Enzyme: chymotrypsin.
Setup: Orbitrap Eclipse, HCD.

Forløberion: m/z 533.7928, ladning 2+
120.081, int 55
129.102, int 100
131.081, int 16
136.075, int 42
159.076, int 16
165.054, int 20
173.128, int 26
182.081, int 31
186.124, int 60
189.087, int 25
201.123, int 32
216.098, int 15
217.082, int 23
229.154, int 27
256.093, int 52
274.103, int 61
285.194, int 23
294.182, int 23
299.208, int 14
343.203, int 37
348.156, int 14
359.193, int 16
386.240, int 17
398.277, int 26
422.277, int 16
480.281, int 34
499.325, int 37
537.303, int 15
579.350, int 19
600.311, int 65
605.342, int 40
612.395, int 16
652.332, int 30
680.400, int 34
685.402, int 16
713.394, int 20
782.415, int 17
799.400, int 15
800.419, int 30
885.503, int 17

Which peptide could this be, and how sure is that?
ASDLTVGKIY - almost certain

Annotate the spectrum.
[(182.081, "y1"), (480.281, "y4"), (579.350, "y5"), (680.400, "y6"), (159.076, "b2"), (274.103, "b3"), (885.503, "b9"), (256.093, "b3-H2O"), (131.081, "a2"), (285.194, "internal VGK"), (299.208, "internal GKI"), (386.240, "internal TVGK"), (398.277, "internal VGKI"), (136.075, "immonium Y")]

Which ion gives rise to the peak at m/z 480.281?
m/z 480.281 is assigned as y4, that is, the last 4 residues (GKIY), charge 1+.

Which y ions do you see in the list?
y1, y4, y5 and y6.

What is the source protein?
Voltage-dependent R-type calcium channel subunit alpha-1E (CACNA1E, Q15878), residues 1860 to 1869.

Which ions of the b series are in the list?
b2, b3 and b9.